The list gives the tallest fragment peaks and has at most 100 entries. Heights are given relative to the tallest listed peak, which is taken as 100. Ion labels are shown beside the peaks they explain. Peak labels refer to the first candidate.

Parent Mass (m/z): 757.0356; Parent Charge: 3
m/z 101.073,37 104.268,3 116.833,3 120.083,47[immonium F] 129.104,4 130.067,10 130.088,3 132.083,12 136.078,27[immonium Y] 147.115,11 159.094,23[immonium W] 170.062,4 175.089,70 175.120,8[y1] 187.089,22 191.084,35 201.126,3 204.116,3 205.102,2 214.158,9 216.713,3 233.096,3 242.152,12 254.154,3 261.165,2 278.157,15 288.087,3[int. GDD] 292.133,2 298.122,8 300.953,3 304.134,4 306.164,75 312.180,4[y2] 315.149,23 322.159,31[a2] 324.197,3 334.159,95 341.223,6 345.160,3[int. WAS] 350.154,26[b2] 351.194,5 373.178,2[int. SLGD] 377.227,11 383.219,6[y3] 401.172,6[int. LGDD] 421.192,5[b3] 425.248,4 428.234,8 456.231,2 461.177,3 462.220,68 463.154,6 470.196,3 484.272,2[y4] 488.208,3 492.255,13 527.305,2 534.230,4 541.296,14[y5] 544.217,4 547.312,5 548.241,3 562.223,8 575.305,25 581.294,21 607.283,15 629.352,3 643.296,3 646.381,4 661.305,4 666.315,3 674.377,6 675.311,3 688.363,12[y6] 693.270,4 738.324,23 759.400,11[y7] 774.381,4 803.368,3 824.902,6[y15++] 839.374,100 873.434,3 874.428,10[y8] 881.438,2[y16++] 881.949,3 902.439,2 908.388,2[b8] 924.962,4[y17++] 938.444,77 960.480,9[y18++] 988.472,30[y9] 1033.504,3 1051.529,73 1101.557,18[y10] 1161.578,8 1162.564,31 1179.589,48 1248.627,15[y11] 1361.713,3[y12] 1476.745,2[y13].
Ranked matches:
- YWASLGDDLFINDAFGTAHR (confidence 98%)
PTMs: none
Monoisotopic mass: 2268.0600 Da
Residues the ladder does not order: Y1-W2, G6-D7

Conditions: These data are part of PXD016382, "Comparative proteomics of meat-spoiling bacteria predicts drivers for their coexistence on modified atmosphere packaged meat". The sample: material: bacterial cells; medium: meat simulation medium; time: exponential growth phase. Protein cleavage by trypsin. The fragmentation method was HCD, and the measurements were made on Q Exactive HF-X.